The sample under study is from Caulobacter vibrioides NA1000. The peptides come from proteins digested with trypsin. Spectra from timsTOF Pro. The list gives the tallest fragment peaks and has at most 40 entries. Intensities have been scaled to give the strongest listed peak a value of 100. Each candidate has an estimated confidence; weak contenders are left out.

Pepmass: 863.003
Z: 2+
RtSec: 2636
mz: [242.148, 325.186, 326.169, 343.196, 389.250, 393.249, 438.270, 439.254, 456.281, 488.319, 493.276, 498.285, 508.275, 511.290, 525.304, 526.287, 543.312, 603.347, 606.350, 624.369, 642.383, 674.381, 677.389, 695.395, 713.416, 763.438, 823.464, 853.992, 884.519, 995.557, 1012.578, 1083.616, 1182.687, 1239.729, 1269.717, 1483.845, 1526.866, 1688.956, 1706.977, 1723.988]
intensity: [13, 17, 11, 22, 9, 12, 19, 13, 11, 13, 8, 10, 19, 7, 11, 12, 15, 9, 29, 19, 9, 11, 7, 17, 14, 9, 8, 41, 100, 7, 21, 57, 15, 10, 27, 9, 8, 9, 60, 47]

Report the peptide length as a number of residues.
The peptide is 16 residues long.

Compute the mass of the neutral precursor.
1723.991 Da, i.e. (m/z − 1.00728) × 2.

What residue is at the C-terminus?
Residue: arginine (R).

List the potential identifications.
QLTLSVAQPIADVITR [99%]

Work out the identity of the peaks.
- b2, 242.148
- b3-H2O, 325.186
- b3-NH3, 326.169
- b3, 343.196
- y3, 389.250
- b4-H2O, 438.270
- b4-NH3, 439.254
- b4, 456.281
- y4, 488.319
- y9-NH3²⁺, 498.285
- b5-H2O, 525.304
- b5-NH3, 526.287
- b5, 543.312
- y5, 603.347
- b6-H2O, 624.369
- b6, 642.383
- y6, 674.381
- b7, 713.416
- b8-H2O, 823.464
- p-H2O²⁺, 853.992
- y8, 884.519
- y9-NH3, 995.557
- y9, 1012.578
- y10, 1083.616
- y11, 1182.687
- y12, 1269.717
- y14, 1483.845

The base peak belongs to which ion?
mz=884.519; ion=y8; description=the last 8 residues (PIADVITR), charge 1+

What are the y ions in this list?
y3, y4, y5, y6, y8, y9, y10, y11, y12 and y14.

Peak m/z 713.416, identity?
Identity of m/z 713.416: b7 - the first 7 residues (QLTLSVA), charge 1+.